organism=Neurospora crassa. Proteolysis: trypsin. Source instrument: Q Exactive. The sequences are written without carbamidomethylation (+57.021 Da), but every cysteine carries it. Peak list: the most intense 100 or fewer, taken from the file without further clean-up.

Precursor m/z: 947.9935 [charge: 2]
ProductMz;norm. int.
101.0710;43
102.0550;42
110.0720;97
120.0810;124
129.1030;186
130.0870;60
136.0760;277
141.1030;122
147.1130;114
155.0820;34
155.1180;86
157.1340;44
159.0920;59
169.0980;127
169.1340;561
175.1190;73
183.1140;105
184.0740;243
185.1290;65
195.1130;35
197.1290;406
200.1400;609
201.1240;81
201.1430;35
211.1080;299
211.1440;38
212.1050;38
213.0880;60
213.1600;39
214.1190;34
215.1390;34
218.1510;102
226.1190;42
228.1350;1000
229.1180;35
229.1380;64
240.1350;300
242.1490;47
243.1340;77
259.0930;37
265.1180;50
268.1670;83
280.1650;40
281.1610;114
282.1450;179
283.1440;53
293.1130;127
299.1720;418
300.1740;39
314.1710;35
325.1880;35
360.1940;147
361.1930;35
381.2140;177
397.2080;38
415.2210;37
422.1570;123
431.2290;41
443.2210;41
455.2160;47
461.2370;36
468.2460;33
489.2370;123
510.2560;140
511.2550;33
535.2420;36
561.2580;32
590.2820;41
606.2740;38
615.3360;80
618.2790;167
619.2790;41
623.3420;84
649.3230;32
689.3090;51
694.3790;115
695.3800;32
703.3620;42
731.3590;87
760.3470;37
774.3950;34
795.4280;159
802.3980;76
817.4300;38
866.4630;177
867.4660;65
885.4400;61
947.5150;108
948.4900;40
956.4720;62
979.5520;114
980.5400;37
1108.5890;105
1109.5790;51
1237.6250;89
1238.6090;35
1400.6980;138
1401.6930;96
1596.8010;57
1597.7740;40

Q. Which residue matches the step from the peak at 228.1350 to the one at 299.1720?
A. The residue mass of alanine (A) is 71.0371, which matches the gap of 71.0370.

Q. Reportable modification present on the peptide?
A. Negative.

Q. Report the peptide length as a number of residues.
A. 17 amino acid residues.

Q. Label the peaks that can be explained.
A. y1 = 147.1130; y2 = 218.1510; y3 = 381.2140; y4 = 510.2560; y5 = 623.3420; y6 = 694.3790; y7 = 795.4280; y8 = 866.4630; y9 = 979.5520; y10 = 1108.5890; y11 = 1237.6250; y12 = 1400.6980; b2 = 228.1350; b3 = 299.1720; y1-H2O = 129.1030; y1-NH3 = 130.0870; y2-NH3 = 201.1240; b2-NH3 = 211.1080; b3-H2O = 281.1610; b3-NH3 = 282.1450; a2 = 200.1400; int AP-CO = 141.1030; int LA-CO = 157.1340; int AP = 169.0980; int PV-CO = 169.1340; int LA = 185.1290; int PV = 197.1290; int EL-CO = 215.1390; int EL = 243.1340; int EE = 259.0930; int YE-CO = 265.1180; int APV = 268.1670; int YE = 293.1130; int ELA = 314.1710; int PVY = 360.1940; int ELAT = 415.2210; int YEE = 422.1570; int APVY = 431.2290; int PVYE = 489.2370; int YEEL = 535.2420; int PVYEE = 618.2790; int PVYEEL = 731.3590; imm(E) = 102.0550; imm(Y) = 136.0760; a2 isotope = 201.1430; b2 isotope = 229.1380; b3 isotope = 300.1740; y4 isotope = 511.2550; int PVYEE isotope = 619.2790; y6 isotope = 695.3800; y8 isotope = 867.4660; y12 isotope = 1401.6930

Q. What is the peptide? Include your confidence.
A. NLAPVYEELATALEYAK - 99%

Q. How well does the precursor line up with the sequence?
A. Taking 947.9935 as the calculated m/z, the error equals 0.0 ppm.